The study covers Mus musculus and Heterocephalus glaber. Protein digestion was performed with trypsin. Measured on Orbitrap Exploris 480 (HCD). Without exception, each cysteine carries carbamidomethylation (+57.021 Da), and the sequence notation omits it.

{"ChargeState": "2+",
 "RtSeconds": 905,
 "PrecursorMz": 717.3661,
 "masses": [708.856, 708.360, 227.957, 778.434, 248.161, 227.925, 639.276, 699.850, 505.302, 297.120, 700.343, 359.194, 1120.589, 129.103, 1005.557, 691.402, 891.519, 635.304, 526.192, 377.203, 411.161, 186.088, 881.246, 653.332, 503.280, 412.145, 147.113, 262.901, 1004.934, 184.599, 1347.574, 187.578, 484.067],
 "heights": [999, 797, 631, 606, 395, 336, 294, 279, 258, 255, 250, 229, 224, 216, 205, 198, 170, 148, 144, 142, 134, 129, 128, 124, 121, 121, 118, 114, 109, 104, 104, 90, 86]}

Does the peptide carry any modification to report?
Nope.

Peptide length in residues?
Residue count: 13.

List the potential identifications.
#1 QGQDNLSSVKETK (confidence 99%)

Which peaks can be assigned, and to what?
129.103: y1-H2O | 147.113: y1 | 186.088: b2 | 248.161: y2 | 297.120: b3-NH3 | 359.194: y3-H2O | 377.203: y3 | 411.161: b4-H2O | 412.145: b4-NH3 | 503.280: y9++ | 505.302: y4 | 526.192: b5-NH3 | 635.304: b12-H2O++ | 639.276: b6-NH3 | 653.332: y12++ | 691.402: y6 | 708.360: p-H2O++ | 708.856: p-NH3++ | 778.434: y7 | 891.519: y8 | 1005.557: y9 | 1120.589: y10

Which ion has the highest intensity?
m/z 708.856 is p-NH3++: the whole peptide after loss of ammonia.

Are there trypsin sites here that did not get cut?
Cleavage was missed after K10, for a total of 1.